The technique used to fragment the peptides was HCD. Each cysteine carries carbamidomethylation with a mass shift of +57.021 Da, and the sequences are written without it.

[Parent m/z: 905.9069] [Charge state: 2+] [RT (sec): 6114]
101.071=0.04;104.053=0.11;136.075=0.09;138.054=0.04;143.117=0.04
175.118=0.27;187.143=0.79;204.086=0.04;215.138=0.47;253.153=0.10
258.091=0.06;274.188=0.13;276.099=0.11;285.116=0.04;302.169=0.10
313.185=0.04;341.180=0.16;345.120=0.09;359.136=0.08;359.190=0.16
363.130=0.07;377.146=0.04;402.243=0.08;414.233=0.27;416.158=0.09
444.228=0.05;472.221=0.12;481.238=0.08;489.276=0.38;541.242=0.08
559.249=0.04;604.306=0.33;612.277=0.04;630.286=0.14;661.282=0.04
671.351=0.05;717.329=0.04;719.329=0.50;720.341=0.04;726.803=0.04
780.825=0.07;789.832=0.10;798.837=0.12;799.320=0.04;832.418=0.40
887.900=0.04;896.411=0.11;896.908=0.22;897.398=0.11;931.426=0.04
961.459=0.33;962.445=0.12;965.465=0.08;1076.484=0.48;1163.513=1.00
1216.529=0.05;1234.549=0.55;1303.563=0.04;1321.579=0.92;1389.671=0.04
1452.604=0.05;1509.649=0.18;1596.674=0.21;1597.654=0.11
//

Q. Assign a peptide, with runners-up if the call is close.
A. TLSGMSASDELDDSQVR 99%

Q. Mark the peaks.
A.
mz,ion
175.118,y1
274.188,y2
402.243,y3
489.276,y4
604.306,y5
719.329,y6
832.418,y7
961.459,y8
481.238,y8^2
1076.484,y9
1163.513,y10
1234.549,y11
1321.579,y12
1452.604,y13
726.803,y13^2
1509.649,y14
1596.674,y15
798.837,y15^2
215.138,b2
302.169,b3
359.190,b4
1216.529,y11-H2O
1303.563,y12-H2O
789.832,y15-H2O^2
341.180,b4-H2O
472.221,b5-H2O
559.249,b6-H2O
630.286,b7-H2O
717.329,b8-H2O
187.143,a2
896.908,p-H2O^2
897.398,p-NH3^2
258.091,int(SGM-H2O)
276.099,int(SGM)
363.130,int(SGMS)
377.146,int(MSAS)
101.071,immonium Q
104.053,immonium M

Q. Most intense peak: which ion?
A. The identity of the m/z 1163.513 peak is y10: the last 10 residues (SDELDDSQVR), charge 1+.